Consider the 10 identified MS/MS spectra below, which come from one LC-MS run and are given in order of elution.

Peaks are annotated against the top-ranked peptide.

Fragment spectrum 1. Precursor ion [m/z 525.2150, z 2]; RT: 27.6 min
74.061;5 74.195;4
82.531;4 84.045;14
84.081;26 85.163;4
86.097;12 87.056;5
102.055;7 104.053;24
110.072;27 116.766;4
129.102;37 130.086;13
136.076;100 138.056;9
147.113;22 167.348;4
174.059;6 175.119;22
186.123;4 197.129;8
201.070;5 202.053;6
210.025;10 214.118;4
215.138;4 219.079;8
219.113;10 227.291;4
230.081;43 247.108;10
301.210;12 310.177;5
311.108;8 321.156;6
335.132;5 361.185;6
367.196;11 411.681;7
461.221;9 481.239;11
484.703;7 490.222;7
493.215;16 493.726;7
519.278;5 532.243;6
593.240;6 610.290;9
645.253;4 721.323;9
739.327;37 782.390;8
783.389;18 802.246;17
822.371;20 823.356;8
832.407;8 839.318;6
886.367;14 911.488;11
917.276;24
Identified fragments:
| m/z | ion |
|---|---|
| 136.076 | immonium Y |
| 129.102 | y1-H2O |
| 739.327 | y6 |
| 84.081 | immonium K-NH3 |
| 104.053 | immonium M |
| 147.113 | y1 |
| 493.215 | prec-CH4SO++ |
| 886.367 | y7 |
| 84.045 | immonium E-H2O |
| 130.086 | y1-NH3 |
| 367.196 | y3 |
| 481.239 | y4 |
| 247.108 | b2-CH4SO |
| 610.290 | y5 |
| 721.323 | y6-H2O |
| 311.108 | b2 |
| 102.055 | immonium E |
| 839.318 | b7-CH4SO |
| 87.056 | immonium N |
| 310.177 | y2 |
Ranking:
1) YM(+15.99)EENGYK - 99%

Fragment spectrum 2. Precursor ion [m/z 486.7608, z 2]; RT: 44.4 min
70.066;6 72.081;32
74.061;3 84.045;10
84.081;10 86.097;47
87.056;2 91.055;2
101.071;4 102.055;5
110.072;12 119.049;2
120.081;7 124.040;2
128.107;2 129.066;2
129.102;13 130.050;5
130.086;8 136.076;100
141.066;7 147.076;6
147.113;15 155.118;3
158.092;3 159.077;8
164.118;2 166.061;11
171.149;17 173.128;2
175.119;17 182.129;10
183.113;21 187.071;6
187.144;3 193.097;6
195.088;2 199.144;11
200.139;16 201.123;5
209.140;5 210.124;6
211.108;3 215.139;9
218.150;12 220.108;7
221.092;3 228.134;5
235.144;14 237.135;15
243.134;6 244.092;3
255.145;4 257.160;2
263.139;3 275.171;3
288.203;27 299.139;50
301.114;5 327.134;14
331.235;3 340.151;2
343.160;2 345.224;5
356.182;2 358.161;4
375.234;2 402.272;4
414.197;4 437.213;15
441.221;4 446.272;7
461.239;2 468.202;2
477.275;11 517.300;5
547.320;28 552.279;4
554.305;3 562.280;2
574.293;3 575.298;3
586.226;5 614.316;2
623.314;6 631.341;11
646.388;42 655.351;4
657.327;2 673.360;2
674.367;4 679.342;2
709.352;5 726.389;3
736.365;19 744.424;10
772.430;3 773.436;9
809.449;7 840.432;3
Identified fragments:
| m/z | ion |
|---|---|
| 136.076 | immonium Y |
| 299.139 | a2 |
| 646.388 | y6 |
| 72.081 | immonium V |
| 547.320 | y5 |
| 175.119 | y1 |
| 327.134 | b2 |
| 809.449 | y7 |
| 446.272 | y4 |
| 158.092 | y1-NH3 |
| 74.061 | immonium T |
| 257.160 | y2-NH3 |
| 375.234 | y3 |
Ranking:
1) YYVTATVR - 99%
Probable second peptide in the scan: GEGYLTNATIHER, charge 3, m/z 487.58; its peaks: b2 187.071, b3 244.092, y3 441.221, y4 554.305, y5 655.351, y6 726.389, y7 840.432

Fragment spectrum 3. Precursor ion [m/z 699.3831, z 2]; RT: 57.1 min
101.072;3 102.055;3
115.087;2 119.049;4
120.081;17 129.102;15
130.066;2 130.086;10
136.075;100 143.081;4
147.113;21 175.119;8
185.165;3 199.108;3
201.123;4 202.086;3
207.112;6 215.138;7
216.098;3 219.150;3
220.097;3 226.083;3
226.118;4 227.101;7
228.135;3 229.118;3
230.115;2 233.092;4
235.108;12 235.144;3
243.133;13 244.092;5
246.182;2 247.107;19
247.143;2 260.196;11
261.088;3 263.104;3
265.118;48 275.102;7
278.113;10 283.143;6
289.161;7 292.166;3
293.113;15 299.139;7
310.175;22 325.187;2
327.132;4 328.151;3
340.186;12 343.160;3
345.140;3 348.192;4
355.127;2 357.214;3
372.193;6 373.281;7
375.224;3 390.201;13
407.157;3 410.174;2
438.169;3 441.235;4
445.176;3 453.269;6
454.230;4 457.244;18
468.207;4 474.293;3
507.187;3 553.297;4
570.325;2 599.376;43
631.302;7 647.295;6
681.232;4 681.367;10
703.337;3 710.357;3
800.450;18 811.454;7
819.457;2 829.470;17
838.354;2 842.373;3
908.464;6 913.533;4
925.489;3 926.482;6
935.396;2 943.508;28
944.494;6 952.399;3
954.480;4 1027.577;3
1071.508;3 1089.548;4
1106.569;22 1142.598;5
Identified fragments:
| m/z | ion |
|---|---|
| 147.113 | y1 |
| 800.450 | y7 |
| 129.102 | y1-H2O |
| 130.086 | y1-NH3 |
| 1142.598 | y10 |
| 913.533 | y8 |
| 143.081 | b2 |
| 468.207 | b5-NH3 |
| 1027.577 | y9 |
| 102.055 | immonium E |
| 375.224 | y3 |
| 474.293 | y4 |
| 357.214 | y3-H2O |
| 101.072 | immonium Q |
| 115.087 | a2 |
| 246.182 | y2 |
Ranking:
1) AALDNITPQVEVK - 90%
Probable second peptide in the scan: EYYNETPEILK, charge 2, m/z 699.84; its peaks: y2 260.196, b2 293.113, y3 373.281, y5 599.376, y7 829.470, y8 943.508, y9 1106.569

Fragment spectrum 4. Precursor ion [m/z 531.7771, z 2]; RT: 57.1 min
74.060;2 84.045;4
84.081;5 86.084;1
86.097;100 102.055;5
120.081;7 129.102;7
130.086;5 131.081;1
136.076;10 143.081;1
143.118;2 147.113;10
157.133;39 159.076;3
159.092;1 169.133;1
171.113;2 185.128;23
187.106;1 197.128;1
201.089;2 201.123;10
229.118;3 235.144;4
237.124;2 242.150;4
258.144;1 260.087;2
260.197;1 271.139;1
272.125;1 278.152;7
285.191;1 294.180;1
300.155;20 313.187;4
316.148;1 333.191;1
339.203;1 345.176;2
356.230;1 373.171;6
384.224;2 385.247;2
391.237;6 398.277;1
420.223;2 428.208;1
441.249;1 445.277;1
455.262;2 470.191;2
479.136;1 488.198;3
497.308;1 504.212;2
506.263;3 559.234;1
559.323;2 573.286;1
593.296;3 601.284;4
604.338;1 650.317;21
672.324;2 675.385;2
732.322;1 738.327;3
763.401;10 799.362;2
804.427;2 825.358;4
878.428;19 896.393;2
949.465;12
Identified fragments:
| m/z | ion |
|---|---|
| 86.097 | immonium L/I |
| 157.133 | a2 |
| 185.128 | b2 |
| 650.317 | y6 |
| 300.155 | b3 |
| 878.428 | y8 |
| 949.465 | y9 |
| 763.401 | y7 |
| 147.113 | y1 |
| 201.123 | internal-DI-CO |
| 129.102 | y1-H2O |
| 278.152 | y2 |
| 391.237 | y3 |
| 373.171 | internal-DIGS |
| 84.081 | immonium K-NH3 |
| 130.086 | y1-NH3 |
| 593.296 | y5 |
| 229.118 | internal-DI |
| 506.263 | y4 |
| 260.087 | internal-GSD |
| 672.324 | b7 |
| 171.113 | internal-IG |
| 143.118 | internal-IG-CO |
| 258.144 | internal-IGS |
| 316.148 | internal-SDL |
Ranking:
1) IADIGSDLMK - 99%

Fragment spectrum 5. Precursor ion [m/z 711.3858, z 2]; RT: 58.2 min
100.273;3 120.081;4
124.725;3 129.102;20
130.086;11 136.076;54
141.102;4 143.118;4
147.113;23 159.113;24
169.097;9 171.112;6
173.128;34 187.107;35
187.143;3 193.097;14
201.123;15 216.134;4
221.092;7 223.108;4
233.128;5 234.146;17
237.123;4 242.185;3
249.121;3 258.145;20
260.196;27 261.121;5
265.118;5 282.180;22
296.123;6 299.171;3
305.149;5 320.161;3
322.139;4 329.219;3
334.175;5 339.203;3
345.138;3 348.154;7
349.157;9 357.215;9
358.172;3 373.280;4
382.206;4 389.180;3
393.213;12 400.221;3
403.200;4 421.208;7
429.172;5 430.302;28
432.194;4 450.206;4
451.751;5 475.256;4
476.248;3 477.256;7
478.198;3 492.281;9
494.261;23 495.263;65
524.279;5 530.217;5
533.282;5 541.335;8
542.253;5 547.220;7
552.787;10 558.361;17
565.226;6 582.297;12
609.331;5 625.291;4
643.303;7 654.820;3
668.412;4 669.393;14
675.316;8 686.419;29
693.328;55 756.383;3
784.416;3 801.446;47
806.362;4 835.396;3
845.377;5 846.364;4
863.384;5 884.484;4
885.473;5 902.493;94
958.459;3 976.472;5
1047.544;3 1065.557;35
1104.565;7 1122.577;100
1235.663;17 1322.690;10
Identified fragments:
| m/z | ion |
|---|---|
| 1122.577 | y10 |
| 902.493 | y8 |
| 136.076 | immonium Y |
| 801.446 | y7 |
| 187.107 | b2 |
| 1065.557 | y9 |
| 173.128 | internal-SL-CO |
| 686.419 | y6 |
| 430.302 | y4 |
| 260.196 | y2 |
| 159.113 | a2 |
| 147.113 | y1 |
| 282.180 | b3-H2O |
| 258.145 | internal-SLG |
| 129.102 | y1-H2O |
| 1235.663 | y11 |
| 558.361 | y5 |
| 201.123 | internal-SL |
| 193.097 | internal-GY-CO |
| 669.393 | y6-NH3 |
| 130.086 | y1-NH3 |
| 1322.690 | y12 |
| 552.787 | y10-H2O++ |
| 169.097 | b2-H2O |
| 357.215 | b4 |
| 541.335 | y5-NH3 |
| 221.092 | internal-GY |
| 1104.565 | y10-H2O |
| 421.208 | internal-SLGY |
| 171.112 | internal-LG |
| 533.282 | y9++ |
| 451.751 | y8++ |
| 265.118 | internal-YT |
| 524.279 | y9-H2O++ |
| 334.175 | internal-LGY |
| 609.331 | y11-H2O++ |
| 429.172 | internal-DQQG |
| 885.473 | y8-NH3 |
| 237.123 | internal-YT-CO |
| 373.280 | y3 |
| 884.484 | y8-H2O |
| 322.139 | internal-GYT |
| 143.118 | internal-LG-CO |
| 242.185 | y2-H2O |
| 784.416 | y7-NH3 |
| 339.203 | b4-H2O |
| 329.219 | a4 |
| 299.171 | internal-QGI |
| 1047.544 | y9-H2O |
| 345.138 | internal-TDQ |
Ranking:
1) VSLGYTDQQGILK - 99%

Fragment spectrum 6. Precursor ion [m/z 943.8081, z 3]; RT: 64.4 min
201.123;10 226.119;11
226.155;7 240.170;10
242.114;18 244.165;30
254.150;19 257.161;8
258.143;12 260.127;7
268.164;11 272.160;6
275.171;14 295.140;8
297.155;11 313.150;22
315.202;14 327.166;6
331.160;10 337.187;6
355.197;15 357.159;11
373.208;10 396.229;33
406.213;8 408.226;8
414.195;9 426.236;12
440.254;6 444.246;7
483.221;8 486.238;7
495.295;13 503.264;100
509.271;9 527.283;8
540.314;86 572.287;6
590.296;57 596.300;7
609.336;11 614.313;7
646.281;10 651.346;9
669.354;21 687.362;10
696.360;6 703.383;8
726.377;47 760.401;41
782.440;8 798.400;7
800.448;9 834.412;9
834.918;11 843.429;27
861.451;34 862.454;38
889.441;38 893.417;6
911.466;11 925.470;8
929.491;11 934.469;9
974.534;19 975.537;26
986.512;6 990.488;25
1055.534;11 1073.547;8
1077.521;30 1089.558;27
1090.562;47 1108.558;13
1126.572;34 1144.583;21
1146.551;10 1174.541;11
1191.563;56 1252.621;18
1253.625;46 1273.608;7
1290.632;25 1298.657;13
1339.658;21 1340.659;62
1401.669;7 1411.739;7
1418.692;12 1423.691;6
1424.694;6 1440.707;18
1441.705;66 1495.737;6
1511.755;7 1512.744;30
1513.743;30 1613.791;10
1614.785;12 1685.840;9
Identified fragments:
| m/z | ion |
|---|---|
| 540.314 | y6 |
| 1191.563 | y12 |
| 726.377 | y8 |
| 889.441 | y9 |
| 1126.572 | b13-H2O |
| 244.165 | y2 |
| 1077.521 | y11 |
| 843.429 | y17++ |
| 1290.632 | y13 |
| 990.488 | y10 |
| 313.150 | internal-GSAP |
| 1144.583 | b13 |
| 669.354 | y7 |
| 254.150 | b3-H2O |
| 315.202 | y3 |
| 1298.657 | b15 |
| 495.295 | internal-PGIQV |
| 426.236 | y5-NH3 |
| 258.143 | internal-VTG |
| 1418.692 | y14 |
| 226.119 | internal-APG |
| 1055.534 | b12-H2O |
| 1174.541 | y12-NH3 |
| 929.491 | b10 |
| 268.164 | internal-PGI |
| 609.336 | internal-PGIQVN |
| 297.155 | internal-PGAA |
| 834.918 | y17-NH3++ |
| 687.362 | b8 |
| 651.346 | y7-H2O |
| 1685.840 | y17 |
| 800.448 | b9 |
| 1073.547 | b12 |
| 782.440 | b9-H2O |
| 1401.669 | y14-NH3 |
| 1411.739 | b16 |
| 1273.608 | y13-NH3 |
| 226.155 | y2-H2O |
| 272.160 | b3 |
| 440.254 | b5-H2O |
| 986.512 | b11 |
Ranking:
1) IGTSVTGALEGSAPGIQVNSTYGEPGAAPK - 99%
Probable second peptide in the scan: LSATATSYDLTGLSPMQK, charge 2, m/z 942.47; its peaks: b2 201.123, y2 275.171, b4 373.208, y3 406.213, b5 444.246, y4 503.264, y5 590.296, y6 703.383, y7 760.401, y8 861.451, y9 974.534, y10 1089.558, y11 1252.621, y12 1339.658, y13 1440.707

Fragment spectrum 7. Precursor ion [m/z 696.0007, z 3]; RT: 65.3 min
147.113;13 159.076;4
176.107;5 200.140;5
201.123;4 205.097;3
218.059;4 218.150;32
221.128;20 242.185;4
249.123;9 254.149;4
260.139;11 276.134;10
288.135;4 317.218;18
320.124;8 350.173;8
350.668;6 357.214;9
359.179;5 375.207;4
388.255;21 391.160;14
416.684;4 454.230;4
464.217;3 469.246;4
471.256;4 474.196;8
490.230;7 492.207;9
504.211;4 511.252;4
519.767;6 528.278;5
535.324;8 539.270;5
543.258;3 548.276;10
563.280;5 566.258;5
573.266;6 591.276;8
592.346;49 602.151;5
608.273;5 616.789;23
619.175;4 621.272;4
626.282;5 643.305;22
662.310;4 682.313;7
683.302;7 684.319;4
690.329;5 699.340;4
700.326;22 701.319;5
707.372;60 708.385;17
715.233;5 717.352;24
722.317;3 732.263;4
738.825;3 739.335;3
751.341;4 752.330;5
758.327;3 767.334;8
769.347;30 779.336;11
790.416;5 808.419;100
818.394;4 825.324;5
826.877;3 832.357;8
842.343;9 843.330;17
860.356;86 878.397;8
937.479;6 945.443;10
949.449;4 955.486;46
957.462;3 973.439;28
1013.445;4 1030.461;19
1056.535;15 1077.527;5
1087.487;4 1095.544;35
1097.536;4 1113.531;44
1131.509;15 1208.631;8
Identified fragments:
| m/z | ion |
|---|---|
| 808.419 | y8 |
| 860.356 | b8 |
| 707.372 | y7 |
| 592.346 | y6 |
| 955.486 | y9 |
| 1095.544 | y11-H2O |
| 218.150 | y2 |
| 973.439 | b9 |
| 700.326 | b7 |
| 643.305 | b6 |
| 388.255 | y4 |
| 221.128 | internal-TF-CO |
| 1030.461 | b10 |
| 317.218 | y3 |
| 843.330 | b8-NH3 |
| 1056.535 | y10 |
| 1131.509 | b11 |
| 391.160 | internal-DGFA |
| 147.113 | y1 |
| 276.134 | internal-GFA |
| 548.276 | y11-H2O++ |
| 945.443 | a9 |
| 357.214 | b3 |
| 842.343 | b8-H2O |
| 249.123 | internal-TF |
| 320.124 | internal-DGF |
| 832.357 | a8 |
| 767.334 | b15-H2O++ |
| 350.173 | internal-TFT |
| 535.324 | y5 |
| 1208.631 | y12-H2O |
| 682.313 | b7-H2O |
| 683.302 | b7-NH3 |
| 519.767 | y10-H2O++ |
| 937.479 | y9-H2O |
| 350.668 | b7++ |
| 626.282 | b6-NH3 |
| 200.140 | y2-H2O |
| 790.416 | y8-H2O |
| 528.278 | b5 |
| 566.258 | b11++ |
| 469.246 | y9-H2O++ |
| 471.256 | b4 |
| 201.123 | y2-NH3 |
| 242.185 | b2 |
| 159.076 | internal-GT |
| 454.230 | b4-NH3 |
| 511.252 | b5-NH3 |
| 218.059 | internal-GC(+57.02) |
| 738.825 | b14-H2O++ |
| 205.097 | internal-GF |
Ranking:
1) KLDNGDGC(+57.02)LGTFTDGFAVAK - 99%

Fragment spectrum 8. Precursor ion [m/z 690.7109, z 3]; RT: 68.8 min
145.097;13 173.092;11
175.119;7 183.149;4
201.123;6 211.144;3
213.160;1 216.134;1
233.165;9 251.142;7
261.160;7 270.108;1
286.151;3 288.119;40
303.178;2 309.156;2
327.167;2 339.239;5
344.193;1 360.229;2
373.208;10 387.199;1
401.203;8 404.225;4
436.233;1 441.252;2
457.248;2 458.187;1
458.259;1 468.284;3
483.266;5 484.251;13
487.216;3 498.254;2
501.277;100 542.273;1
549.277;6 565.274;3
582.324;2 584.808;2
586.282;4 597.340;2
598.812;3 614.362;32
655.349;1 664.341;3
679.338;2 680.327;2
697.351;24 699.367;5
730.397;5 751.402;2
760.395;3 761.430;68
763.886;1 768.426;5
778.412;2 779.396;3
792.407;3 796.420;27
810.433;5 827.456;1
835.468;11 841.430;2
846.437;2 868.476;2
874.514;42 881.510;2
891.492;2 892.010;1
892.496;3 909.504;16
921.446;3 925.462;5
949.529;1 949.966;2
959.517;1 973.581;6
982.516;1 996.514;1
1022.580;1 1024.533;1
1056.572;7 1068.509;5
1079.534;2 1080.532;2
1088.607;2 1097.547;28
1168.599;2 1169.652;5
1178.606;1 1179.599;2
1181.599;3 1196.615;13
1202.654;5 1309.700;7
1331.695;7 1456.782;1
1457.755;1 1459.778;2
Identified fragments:
| m/z | ion |
|---|---|
| 501.277 | y4 |
| 761.430 | y6 |
| 874.514 | y7 |
| 288.119 | b3 |
| 614.362 | y5 |
| 1097.547 | b10 |
| 697.351 | internal-PLKEND |
| 1196.615 | b11 |
| 145.097 | a2 |
| 484.251 | y4-NH3 |
| 173.092 | b2 |
| 835.468 | y14++ |
| 373.208 | a4 |
| 233.165 | internal-LF-CO |
| 401.203 | b4 |
| 261.160 | internal-LF |
| 1331.695 | y11 |
| 1309.700 | b12 |
| 175.119 | y1 |
| 251.142 | y4++ |
| 549.277 | b10++ |
| 973.581 | y8 |
| 1202.654 | y10 |
| 483.266 | y4-H2O |
| 339.239 | internal-PLK |
| 730.397 | y12++ |
| 404.225 | y3 |
| 183.149 | internal-IP-CO |
| 211.144 | internal-IP |
| 598.812 | b11++ |
| 468.284 | internal-PLKE |
| 286.151 | y2-NH3 |
| 487.216 | internal-KEND |
| 1088.607 | y9 |
| 360.229 | internal-VLF |
| 309.156 | internal-PTQ-H2O |
| 868.476 | b8 |
| 597.340 | y5-NH3 |
| 303.178 | y2 |
| 582.324 | internal-PLKEN |
| 1459.778 | y12 |
| 498.254 | b5 |
| 1179.599 | b11-H2O M+1 |
| 1080.532 | b10-H2O M+1 |
| 327.167 | internal-PTQ |
| 1079.534 | b10-H2O |
| 270.108 | b3-H2O |
| 655.349 | b12++ |
| 387.199 | y3-NH3 |
| 949.529 | y16++ |
| 458.187 | internal-ENDV |
| 982.516 | b9 |
| 1178.606 | b11-H2O |
| 892.010 | y15++ |
| 213.160 | internal-VL |
Ranking:
1) TADIPLKENDVLFIPTQR - 99%
Probable second peptide in the scan: ATGC(+57.02)GVTDKLFEQVEFNR, charge 3, m/z 691.00; its peaks: y3 436.233, y4 565.274, y5 664.341, y7 921.446, y8 1068.509, y9 1181.599

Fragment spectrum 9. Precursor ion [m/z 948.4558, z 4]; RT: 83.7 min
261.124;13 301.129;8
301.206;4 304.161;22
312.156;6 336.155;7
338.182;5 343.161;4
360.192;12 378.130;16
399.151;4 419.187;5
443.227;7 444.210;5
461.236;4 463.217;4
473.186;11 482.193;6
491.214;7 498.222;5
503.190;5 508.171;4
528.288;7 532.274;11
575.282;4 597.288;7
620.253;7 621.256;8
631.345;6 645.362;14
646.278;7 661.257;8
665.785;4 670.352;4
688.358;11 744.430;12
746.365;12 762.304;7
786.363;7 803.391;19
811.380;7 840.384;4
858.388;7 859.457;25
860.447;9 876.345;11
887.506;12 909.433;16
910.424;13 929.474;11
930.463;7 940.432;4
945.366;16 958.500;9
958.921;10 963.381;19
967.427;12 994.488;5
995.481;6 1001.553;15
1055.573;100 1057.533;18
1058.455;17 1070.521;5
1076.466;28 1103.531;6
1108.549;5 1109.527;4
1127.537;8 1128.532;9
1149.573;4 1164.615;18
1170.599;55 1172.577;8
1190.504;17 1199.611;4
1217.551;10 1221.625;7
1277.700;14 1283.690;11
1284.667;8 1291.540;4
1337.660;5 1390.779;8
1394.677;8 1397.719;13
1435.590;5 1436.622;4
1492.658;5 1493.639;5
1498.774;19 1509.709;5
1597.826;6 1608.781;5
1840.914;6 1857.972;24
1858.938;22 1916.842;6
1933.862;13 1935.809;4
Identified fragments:
| m/z | ion |
|---|---|
| 1055.573 | y9 |
| 1170.599 | y10 |
| 1076.466 | b10 |
| 859.457 | y7 |
| 1857.972 | y16 |
| 304.161 | y2 |
| 1498.774 | y13 |
| 963.381 | b9 |
| 1190.504 | b11 |
| 1058.455 | b10-H2O |
| 945.366 | b9-H2O |
| 645.362 | y5 |
| 261.124 | internal-PY |
| 1397.719 | y12 |
| 1933.862 | b19 |
| 967.427 | b19++ |
| 744.430 | y6 |
| 360.192 | internal-VPY |
| 929.474 | y16++ |
| 1283.690 | y11 |
| 473.186 | b9-H2O++ |
| 876.345 | b8 |
| 532.274 | y4 |
| 958.921 | b19-NH3++ |
| 661.257 | b6 |
| 301.129 | b2 |
| 528.288 | y9++ |
| 646.278 | b12++ |
| 762.304 | b7 |
| 482.193 | b9++ |
| 1597.826 | y14 |
| 312.156 | internal-DPV |
| 1840.914 | y16-NH3 |
| 1916.842 | b19-NH3 |
| 419.187 | y3 |
| 503.190 | b4 |
| 1435.590 | b14 |
| 444.210 | internal-TNLD |
| 1492.658 | b15 |
| 1291.540 | b12 |
| 575.282 | internal-PYVTN |
| 665.785 | b13-H2O++ |
| 461.236 | internal-PYVT |
| 343.161 | internal-IDN |
Ranking:
1) HYSDGTTNSINTGSGIDNVPYVTNLDPVDVILDER - 99%

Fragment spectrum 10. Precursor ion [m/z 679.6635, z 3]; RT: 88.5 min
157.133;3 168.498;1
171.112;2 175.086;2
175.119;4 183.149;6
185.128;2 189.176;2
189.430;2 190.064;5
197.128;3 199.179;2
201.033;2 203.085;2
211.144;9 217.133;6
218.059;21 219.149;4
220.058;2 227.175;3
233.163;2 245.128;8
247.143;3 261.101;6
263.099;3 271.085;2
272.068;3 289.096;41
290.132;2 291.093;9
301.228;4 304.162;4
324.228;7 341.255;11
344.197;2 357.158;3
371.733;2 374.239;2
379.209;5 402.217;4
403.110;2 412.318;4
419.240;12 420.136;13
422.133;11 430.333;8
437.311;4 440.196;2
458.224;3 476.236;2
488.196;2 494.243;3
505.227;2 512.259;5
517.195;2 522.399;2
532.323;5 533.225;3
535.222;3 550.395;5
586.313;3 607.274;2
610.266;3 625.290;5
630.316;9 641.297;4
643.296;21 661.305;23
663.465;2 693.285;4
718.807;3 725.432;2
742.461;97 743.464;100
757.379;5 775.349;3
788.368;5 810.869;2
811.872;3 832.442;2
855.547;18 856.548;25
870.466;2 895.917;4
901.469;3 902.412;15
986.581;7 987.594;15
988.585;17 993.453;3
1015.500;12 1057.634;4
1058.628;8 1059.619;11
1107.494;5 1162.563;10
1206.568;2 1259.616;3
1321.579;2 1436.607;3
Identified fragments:
| m/z | ion |
|---|---|
| 661.305 | y11++ |
| 1107.494 | y9 |
| 175.119 | y1 |
| 895.917 | y16++ |
| 219.149 | a2 |
| 304.162 | b3 |
| 993.453 | y8 |
| 1436.607 | y12 |
| 247.143 | b2 |
| 775.349 | y13++ |
| 718.807 | y12++ |
| 1321.579 | y11 |
| 1206.568 | y10 |
| 810.869 | y14++ |
Ranking:
1) FVGLALDDVNESDKTEER - 90%
Probable second peptide in the scan: VPFINFFDGFR, charge 2, m/z 679.85; its peaks: b2 197.128, b3 344.197, y3 379.209, y5 641.297, y6 788.368, y7 902.412, y8 1015.500, y9 1162.563, y10 1259.616

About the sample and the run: Species: Segatella baroniae B14. Conditions of this sample: strain: B14; material: cells; medium: M2-B. Digest: trypsin. Recorded with HCD fragmentation (instrument: Q Exactive HF).